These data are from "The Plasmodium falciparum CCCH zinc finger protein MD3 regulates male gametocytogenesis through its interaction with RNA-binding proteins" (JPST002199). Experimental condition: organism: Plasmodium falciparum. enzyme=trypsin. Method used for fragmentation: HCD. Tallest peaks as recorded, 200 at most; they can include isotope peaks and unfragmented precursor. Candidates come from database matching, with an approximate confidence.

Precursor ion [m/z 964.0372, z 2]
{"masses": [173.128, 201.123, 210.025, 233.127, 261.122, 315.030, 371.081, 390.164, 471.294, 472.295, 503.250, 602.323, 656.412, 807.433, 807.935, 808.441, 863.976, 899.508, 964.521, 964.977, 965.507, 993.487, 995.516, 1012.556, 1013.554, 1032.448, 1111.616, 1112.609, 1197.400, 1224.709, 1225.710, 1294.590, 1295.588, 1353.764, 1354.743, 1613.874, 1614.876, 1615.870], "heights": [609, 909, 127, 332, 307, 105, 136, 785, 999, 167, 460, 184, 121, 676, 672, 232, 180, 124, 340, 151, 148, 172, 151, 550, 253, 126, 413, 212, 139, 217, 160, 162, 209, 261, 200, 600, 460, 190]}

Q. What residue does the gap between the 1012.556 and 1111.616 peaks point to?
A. The spacing comes out at 99.060. That corresponds to valine (V), residue mass 99.068.

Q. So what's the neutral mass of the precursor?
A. In daltons, 1926.060, from (m/z − 1.00728) × 2.

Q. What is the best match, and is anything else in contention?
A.
- SLLPYEIVNNQGKPNIK - confident, 99%

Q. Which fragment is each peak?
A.
471.294,y_4
201.123,b_2
390.164,internal-PYE
807.433,y_14(2+)
807.935,y_14(2+) isotope
173.128,a_2
1613.874,y_14
1012.556,y_9
1614.876,y_14 isotope
503.250,internal-LPYE
1111.616,y_10
233.127,internal-PY-CO
261.122,internal-PY
1353.764,y_12
1013.554,y_9 isotope
808.441,y_14(2+) 2nd isotope
1224.709,y_11
1615.870,y_14 2nd isotope
602.323,internal-PYEIV
863.976,y_15(2+)
472.295,y_4 isotope
1225.710,y_11 isotope
995.516,y_9-NH3
656.412,y_6

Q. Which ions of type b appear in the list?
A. b2.

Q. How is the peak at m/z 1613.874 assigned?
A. That's y_14 at m/z 1613.874, in other words the last 14 residues (PYEIVNNQGKPNIK), charge 1+.